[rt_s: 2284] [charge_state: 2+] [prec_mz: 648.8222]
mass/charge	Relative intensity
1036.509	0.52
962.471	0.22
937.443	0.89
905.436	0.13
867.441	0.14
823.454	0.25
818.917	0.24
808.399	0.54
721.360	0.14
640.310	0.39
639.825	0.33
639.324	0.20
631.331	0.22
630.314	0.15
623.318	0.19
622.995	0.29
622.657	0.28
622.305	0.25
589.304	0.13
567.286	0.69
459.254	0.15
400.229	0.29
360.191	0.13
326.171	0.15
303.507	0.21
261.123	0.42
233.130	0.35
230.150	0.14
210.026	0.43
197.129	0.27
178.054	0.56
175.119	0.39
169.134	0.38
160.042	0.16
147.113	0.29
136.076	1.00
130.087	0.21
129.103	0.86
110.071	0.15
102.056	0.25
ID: YPVESVQTMSR, probability 99%
Modifications: none
Calculated monoisotopic mass: 1295.6180 Da
Precursor mass error: +9.1 ppm
Explained intensity: 52%
Backbone bonds with an ion: 7 of 10
Measured neutral mass: 1295.630 Da
Fragment matches:
  102.06 immonium E
  136.08 immonium Y
  169.13 PV-CO internal
  175.12 y(1)
  197.13 PV internal
  233.13 a(2)
  261.12 b(2)
  326.17 PVE internal
  360.19 b(3)
  567.29 y(10)++
  622.31 y(5)
  640.31 precursor-NH3++
  721.36 y(6)
  808.40 y(7)
  937.44 y(8)
  1036.51 y(9)

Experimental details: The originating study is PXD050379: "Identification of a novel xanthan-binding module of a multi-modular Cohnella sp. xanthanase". Sample from Cohnella sp. Experimental condition: strain: 56 VKM B-36720; genome: JAZDQE000000000; material: culture supernatant (secretome); extract: in-gel tryptic digest. enzyme=trypsin. MS instrument: Q Exactive HF | fragmentation: HCD.